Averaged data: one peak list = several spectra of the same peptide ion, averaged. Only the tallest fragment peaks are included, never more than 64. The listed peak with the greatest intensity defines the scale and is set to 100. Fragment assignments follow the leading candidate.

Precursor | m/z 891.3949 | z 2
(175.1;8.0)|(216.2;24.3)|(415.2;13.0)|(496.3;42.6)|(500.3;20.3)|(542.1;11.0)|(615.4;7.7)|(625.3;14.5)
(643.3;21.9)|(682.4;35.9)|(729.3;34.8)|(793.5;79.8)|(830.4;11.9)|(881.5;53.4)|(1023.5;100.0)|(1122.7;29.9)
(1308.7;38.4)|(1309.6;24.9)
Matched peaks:
m/z 496.3: y4
m/z 682.4: y6
m/z 881.5: y8
m/z 1023.5: y10
m/z 1122.7: y11
m/z 1308.7: y13
m/z 830.4: b8
m/z 793.5: y7-NH3
m/z 643.3: b6-NH3
m/z 1309.6: y13 iso1
Shortlist:
- TENEADVAAAQDAGYEK [90%]
PTMs: none | Matched intensity: 77% | Cleavages seen: 7 of 16

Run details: Source organism: Zea mays. Peptide fragmentation: HCD. Fragment tolerance: 0.5 m/z.